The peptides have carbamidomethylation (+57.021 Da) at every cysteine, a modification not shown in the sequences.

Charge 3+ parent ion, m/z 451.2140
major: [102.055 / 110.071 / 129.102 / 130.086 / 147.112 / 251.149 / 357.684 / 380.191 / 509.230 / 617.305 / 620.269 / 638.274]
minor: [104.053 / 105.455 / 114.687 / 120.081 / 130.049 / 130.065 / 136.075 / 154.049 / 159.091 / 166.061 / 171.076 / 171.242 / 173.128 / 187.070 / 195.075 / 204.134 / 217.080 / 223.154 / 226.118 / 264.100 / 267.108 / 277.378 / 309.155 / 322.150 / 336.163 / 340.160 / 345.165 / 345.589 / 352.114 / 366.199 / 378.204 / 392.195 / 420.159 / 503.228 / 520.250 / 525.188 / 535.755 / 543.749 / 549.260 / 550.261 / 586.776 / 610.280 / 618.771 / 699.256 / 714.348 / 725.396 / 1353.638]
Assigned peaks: [(147.11, "y1+"), (392.20, "y3+"), (520.25, "y4+"), (617.31, "y5+"), (309.16, "y5++"), (714.35, "y6+"), (357.68, "y6++"), (251.15, "b2+"), (380.19, "b3+"), (509.23, "b4+"), (638.27, "b5+"), (129.10, "y1-H2O+"), (130.09, "y1-NH3+"), (503.23, "y4-NH3+"), (620.27, "b5-H2O+"), (223.15, "a2+"), (610.28, "a5+"), (226.12, "internal-PQ"), (267.11, "internal-HE"), (340.16, "internal-PQN"), (525.19, "internal-HEEE"), (102.06, "Imm-E"), (104.05, "Imm-M"), (110.07, "Imm-H")]
Suggested sequence: LHEEEPPQNMK, probability 0.99
Modifications: none | Elemental formula: C57H90N16O20S | Calculated monoisotopic mass: 1350.6238 Da | Precursor mass error: -2.7 ppm | Matched intensity: 67% | Cleavages seen: 8 of 10 | Source protein: Eukaryotic translation initiation factor 2A (EIF2A, Q9BY44) | Protein positions: 461-471 | Protein's organism: Homo sapiens | Precursor neutral mass: 1350.620 Da | Residues the ladder does not order: L1-H2, N9-M10

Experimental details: Sampled organism(s): Homo sapiens. Conditions of this sample: material: colorectal tissue, microdissected cells (FFPE); clinical group: normal mucosa. Peptides were produced with trypsin as the protease. Fragmentation mode: HCD.